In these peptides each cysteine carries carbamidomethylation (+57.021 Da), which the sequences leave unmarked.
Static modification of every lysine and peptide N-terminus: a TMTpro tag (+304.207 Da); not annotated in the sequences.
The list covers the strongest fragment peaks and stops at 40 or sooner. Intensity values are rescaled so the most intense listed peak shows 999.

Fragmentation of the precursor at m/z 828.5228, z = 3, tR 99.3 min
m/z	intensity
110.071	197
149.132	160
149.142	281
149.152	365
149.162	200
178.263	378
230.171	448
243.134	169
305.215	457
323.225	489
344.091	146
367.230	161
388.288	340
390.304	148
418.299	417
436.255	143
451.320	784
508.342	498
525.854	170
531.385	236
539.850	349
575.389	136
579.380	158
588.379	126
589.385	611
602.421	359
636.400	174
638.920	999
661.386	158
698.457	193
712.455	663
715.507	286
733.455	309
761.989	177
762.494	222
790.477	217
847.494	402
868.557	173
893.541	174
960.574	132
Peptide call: MKPLVVFVLGGPGAGK picked at isotope +1
How sure: probable
Calculated monoisotopic mass: 2481.5327 Da
Share of listed intensity explained: 54%
Cleavages seen: 14 of 15
Observed mass: 2482.547 Da (M+1 peak)
Residues whose order the peaks leave open: P3-L4
What each peak is: 451.320 -> y1 | 508.342 -> y2 | 579.380 -> y3 | 636.400 -> y4 | 733.455 -> y5 | 367.230 -> y5++ | 790.477 -> y6 | 847.494 -> y7 | 960.574 -> y8 | 436.255 -> b1 | 868.557 -> b2 | 539.850 -> b4++ | 589.385 -> b5++ | 638.920 -> b6++ | 712.455 -> b7++ | 761.989 -> b8++ | 305.215 -> tag ion | 762.494 -> b8++ isotope

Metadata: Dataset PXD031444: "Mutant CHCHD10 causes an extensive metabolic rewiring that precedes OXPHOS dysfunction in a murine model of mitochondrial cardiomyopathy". Source organism: Mus musculus. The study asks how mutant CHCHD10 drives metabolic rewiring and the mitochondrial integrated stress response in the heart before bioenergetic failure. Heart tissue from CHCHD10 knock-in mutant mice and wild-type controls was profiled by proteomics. Sample conditions: material: heart. The proteins had been digested by trypsin. Instrument used: Orbitrap Fusion Lumos. Fragmentation used: HCD.